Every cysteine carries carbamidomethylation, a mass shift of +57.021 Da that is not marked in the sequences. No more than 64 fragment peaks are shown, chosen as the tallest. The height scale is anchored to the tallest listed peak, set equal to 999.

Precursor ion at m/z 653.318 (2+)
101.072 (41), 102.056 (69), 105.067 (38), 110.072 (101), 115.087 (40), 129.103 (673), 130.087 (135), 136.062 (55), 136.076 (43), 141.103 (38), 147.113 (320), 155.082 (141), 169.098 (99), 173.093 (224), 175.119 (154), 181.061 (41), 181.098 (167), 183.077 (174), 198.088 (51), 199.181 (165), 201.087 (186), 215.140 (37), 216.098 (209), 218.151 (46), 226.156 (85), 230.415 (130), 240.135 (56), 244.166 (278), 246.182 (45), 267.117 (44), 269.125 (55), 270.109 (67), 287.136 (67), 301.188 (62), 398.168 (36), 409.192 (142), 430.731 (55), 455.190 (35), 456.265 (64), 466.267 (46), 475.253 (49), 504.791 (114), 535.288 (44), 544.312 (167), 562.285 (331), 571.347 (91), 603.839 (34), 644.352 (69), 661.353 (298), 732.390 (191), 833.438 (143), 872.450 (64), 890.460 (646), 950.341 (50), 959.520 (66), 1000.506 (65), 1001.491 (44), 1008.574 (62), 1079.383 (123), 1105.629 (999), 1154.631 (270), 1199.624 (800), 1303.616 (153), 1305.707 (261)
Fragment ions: y1 at 147.113 | y2 at 244.166 | y3 at 301.188 | y5 at 475.253 | y6 at 562.285 | y7 at 661.353 | y8 at 732.390 | y9 at 833.438 | y10 at 890.460 | b2 at 201.087 | y1-18 at 129.103 | y1-17 at 130.087 | y2-18 at 226.156 | y10-18 at 872.450 | y11-18 at 1000.506 | y11-17 at 1001.491 | b2-18 at 183.077 | b3-18 at 270.109 | b4-18 at 398.168 | b5-18 at 455.190 | a1 at 102.056 | a2 at 173.093 | int ASQ-18 at 269.125 | int ASQ at 287.136 | immonium Q at 101.072
Possible sequences:
* EASQGTAVSSSGPK, probability 0.99
Modified residues: none | Chemical formula: C52H88N16O23 | Monoisotopic mass: 1304.6208 Da | Share of listed intensity explained: 45% | Bonds covered: 10 of 13 | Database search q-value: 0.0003 | From protein: Arginine/serine-rich protein 1 (Rsrp1, Q3UC65) | Protein's organism: Mus musculus

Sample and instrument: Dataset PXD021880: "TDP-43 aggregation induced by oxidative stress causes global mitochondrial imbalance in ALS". Sampled organism(s): Mus musculus. The protein sample was treated with trypsin for digestion. Instrument used: Q Exactive HF. Fragment m/z values are singly charged equivalents where a charge could be assigned, and as recorded otherwise.